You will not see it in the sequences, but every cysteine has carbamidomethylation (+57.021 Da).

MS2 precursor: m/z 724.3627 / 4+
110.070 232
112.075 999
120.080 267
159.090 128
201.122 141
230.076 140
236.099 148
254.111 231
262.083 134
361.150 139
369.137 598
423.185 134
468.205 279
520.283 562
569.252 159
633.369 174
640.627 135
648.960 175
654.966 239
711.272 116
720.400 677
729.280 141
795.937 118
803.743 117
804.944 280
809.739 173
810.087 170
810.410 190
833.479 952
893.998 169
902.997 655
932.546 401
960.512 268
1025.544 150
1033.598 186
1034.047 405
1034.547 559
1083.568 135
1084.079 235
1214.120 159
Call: (ac)-PNDVTCVFDPVHTISHTVISLPTFR, fairly high
PTMs: acetylation on the N-terminus | Error: -7.4 ppm | Share of listed intensity explained: 91%
Assigned peaks: 110.070: H immonium, 112.075: a1, 120.080: F immonium, 201.122: VT internal, 230.076: ND internal, 236.099: b2-H2O, 254.111: b2, 262.083: TC internal, 361.150: VTC internal, 369.137: b3, 468.205: b4, 520.283: y4, 569.252: b5, 633.369: y5, 654.966: b17 3+, 711.272: b6-H2O, 720.400: y6, 729.280: b6, 795.937: y14-H2O 2+, 804.944: y14 2+, 809.739: y21 3+, 833.479: y7, 893.998: y16-H2O 2+, 902.997: y16 2+, 932.546: y8, 960.512: y17 2+, 1025.544: y18-NH3 2+, 1033.598: y9, 1034.047: y18 2+, 1034.547: y18 2+ isotope, 1083.568: y19 2+, 1084.079: y19 2+ isotope, 1214.120: y21 2+

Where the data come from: The biological source of the sample is Homo sapiens. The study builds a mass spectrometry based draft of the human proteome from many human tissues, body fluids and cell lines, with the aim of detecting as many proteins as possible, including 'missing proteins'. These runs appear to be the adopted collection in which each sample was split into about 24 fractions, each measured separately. Peptides were produced with trypsin as the protease. Frag. method: HCD.